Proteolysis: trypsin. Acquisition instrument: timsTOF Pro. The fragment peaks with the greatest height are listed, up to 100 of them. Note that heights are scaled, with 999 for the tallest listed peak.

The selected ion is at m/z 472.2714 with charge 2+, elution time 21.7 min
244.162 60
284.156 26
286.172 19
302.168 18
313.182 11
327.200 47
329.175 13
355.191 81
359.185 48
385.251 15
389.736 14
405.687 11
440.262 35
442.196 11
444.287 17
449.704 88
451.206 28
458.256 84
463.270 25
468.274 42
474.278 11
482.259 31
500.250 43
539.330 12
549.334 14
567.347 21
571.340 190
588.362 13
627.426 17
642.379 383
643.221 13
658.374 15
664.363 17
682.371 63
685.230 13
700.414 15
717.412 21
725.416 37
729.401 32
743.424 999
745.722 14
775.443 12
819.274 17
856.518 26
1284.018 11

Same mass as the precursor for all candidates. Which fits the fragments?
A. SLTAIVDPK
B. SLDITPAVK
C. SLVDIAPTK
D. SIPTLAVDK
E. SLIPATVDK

Answer: A
Count of matched b and y ions: 8 for A, 2 for B, 2 for C, 2 for D and 2 for E.

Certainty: almost certain
Explained peaks: 244.162 [y2 +PK]; 359.185 [y3 +D]; 458.256 [y4 +V]; 571.340 [y5 +I]; 286.172 [y5++]; 642.379 [y6 +A]; 743.424 [y7 +T]; 856.518 [y8 +L]; 302.168 [b3 +SLT]; 313.182 [y6-NH3++]; 725.416 [y7-H2O]; 284.156 [b3-H2O]; 355.191 [b4-H2O]; 468.274 [b5-H2O]; 567.347 [b6-H2O]; 682.371 [b7-H2O]; 463.270 [parent-H2O++]